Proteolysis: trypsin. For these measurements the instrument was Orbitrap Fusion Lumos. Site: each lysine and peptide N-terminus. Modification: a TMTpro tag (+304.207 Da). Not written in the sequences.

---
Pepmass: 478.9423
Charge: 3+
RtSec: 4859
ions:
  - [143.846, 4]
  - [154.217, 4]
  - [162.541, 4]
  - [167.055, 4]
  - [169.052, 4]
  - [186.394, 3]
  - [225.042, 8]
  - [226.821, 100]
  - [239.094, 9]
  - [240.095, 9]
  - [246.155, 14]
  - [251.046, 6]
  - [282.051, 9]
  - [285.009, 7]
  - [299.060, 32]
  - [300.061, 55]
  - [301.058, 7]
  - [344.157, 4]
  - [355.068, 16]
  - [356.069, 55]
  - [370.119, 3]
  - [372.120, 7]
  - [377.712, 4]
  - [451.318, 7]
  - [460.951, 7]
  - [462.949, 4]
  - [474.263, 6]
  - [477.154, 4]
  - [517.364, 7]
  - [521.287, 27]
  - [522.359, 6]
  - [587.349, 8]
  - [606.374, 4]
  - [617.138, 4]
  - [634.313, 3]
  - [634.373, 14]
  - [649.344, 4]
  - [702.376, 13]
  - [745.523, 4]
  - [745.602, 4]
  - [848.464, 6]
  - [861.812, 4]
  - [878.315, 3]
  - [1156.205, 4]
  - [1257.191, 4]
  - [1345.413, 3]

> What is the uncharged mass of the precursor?
A neutral mass of 1433.805 Da follows from (m/z − 1.00728) × 3.

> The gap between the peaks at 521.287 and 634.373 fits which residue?
Measured gap 113.086 versus residue mass 113.084: a match to leucine or isoleucine (L/I).

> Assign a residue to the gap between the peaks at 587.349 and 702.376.
With a residue mass of 115.027, aspartate (D) matches the gap of 115.027.

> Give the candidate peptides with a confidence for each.
TDIVDLIDAR
P(correct): 0.99

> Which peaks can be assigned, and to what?
521.287 (b2); 634.373 (b3); 246.155 (y2); 702.376 (y6); 587.349 (y5); 848.464 (b5); 474.263 (y4); 606.374 (a3); 344.157 (y3-NH3)

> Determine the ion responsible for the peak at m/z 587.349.
Identity of m/z 587.349: y5 - the last 5 residues (LIDAR), charge 1+.

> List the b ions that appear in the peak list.
b2, b3 and b5.

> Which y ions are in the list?
y2, y4, y5 and y6.